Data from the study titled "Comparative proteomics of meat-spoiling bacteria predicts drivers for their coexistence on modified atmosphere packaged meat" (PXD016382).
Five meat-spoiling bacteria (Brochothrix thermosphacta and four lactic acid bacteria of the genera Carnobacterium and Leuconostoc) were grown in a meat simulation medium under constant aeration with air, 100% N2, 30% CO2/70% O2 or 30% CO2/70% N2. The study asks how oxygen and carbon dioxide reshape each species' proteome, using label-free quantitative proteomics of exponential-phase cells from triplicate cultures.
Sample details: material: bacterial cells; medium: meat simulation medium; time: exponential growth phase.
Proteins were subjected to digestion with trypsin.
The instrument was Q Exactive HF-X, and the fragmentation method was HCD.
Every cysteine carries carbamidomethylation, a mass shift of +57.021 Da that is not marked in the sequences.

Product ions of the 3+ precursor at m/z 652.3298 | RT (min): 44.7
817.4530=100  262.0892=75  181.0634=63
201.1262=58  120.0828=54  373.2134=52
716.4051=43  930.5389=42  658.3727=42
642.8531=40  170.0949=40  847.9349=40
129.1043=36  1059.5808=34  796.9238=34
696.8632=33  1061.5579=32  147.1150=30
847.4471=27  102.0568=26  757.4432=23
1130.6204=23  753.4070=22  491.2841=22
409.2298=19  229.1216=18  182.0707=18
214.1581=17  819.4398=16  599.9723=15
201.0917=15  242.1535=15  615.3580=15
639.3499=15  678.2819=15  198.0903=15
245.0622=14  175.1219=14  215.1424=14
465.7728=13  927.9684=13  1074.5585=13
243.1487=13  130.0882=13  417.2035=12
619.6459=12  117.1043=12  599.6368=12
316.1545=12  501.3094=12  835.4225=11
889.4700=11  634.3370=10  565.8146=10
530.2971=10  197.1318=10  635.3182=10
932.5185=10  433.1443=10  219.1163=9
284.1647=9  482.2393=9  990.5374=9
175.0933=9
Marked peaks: y1 147.1150, y3 373.2134, y4 501.3094, y5 615.3580, y6 716.4051, y7 817.4530, y7++ 409.2298, y8 930.5389, y8++ 465.7728, y9 1059.5808, y9++ 530.2971, y10 1130.6204, y10++ 565.8146, y11++ 639.3499, y12++ 696.8632, y13++ 753.4070, y14++ 796.9238, y15++ 847.4471, b2 262.0892, b6 678.2819, y1-H2O 129.1043, y1-NH3 130.0882, y4-H2O++ 242.1535, b2-CH4SO 198.0903, b2-NH3 245.0622, b4-NH3 433.1443, internal-IT-H2O 197.1318, internal-AE 201.0917, internal-SL 201.1262, internal-IT 215.1424, internal-FA 219.1163, internal-LD 229.1216, internal-NK 243.1487, internal-SLD 316.1545, internal-TSLD 417.2035, Imm-E 102.0568, Imm-F 120.0828
Assignment: NM[+15.9949]TSLDFAEITTNKPEK
ID confidence: 99%
Mods: oxidation on M2; Error: +16.5 ppm; Intensity explained: 65%; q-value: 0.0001; Taxon: Brochothrix thermosphacta; Measured neutral mass: 1953.968 Da; Order not shown by the fragments: N1-M2, P15-E16